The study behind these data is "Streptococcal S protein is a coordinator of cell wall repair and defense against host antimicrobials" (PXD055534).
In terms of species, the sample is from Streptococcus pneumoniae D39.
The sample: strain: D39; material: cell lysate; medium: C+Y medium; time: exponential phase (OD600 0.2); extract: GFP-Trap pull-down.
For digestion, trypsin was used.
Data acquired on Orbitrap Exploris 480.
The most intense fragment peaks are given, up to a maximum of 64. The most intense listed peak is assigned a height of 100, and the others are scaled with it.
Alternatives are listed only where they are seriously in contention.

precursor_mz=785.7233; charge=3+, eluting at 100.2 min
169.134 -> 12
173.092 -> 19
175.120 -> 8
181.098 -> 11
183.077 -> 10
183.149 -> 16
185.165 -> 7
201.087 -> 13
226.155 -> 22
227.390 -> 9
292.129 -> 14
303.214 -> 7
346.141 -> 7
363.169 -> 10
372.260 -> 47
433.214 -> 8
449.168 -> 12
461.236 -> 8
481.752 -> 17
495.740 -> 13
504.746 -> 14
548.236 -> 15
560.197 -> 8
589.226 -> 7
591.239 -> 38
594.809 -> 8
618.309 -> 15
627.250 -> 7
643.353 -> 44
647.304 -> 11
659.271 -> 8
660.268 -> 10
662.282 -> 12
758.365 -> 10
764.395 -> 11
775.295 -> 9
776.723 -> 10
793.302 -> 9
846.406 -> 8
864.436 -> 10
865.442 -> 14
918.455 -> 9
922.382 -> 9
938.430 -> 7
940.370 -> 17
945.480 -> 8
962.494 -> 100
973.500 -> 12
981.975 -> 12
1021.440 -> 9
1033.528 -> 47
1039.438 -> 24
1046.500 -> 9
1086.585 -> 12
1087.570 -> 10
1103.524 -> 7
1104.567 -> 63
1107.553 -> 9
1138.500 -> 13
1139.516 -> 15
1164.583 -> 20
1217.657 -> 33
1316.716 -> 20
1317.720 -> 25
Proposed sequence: EAYQDADFVVIAAPTNYDPKK (secure)
Modifications: none
Elemental formula: C107H159N25O35
Theoretical neutral mass: 2354.1430 Da
Precursor mass error: +2.1 ppm
Bond coverage: 11 of 20
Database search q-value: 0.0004
Taxon: Streptococcus pneumoniae
Explained peaks: {"y8": 962.494, "y10": 1104.567, "y3": 372.260, "y9": 1033.528, "internal-PTNYD": 591.239, "y11": 1217.657, "y12 iso1": 1317.720, "b9": 1039.438, "internal-PK": 226.155, "y12": 1316.716, "a2": 173.092, "b8": 940.370, "y8²⁺": 481.752, "internal-YQ": 292.129, "y7": 865.442, "b10": 1138.500, "b2": 201.087, "internal-DADF": 449.168, "y6": 764.395, "b2-H2O": 183.077, "b6-H2O": 660.268, "internal-AYQ": 363.169, "b7-H2O": 775.295, "b7": 793.302, "internal-DFVV": 461.236, "b3-H2O": 346.141, "b5-H2O": 589.226}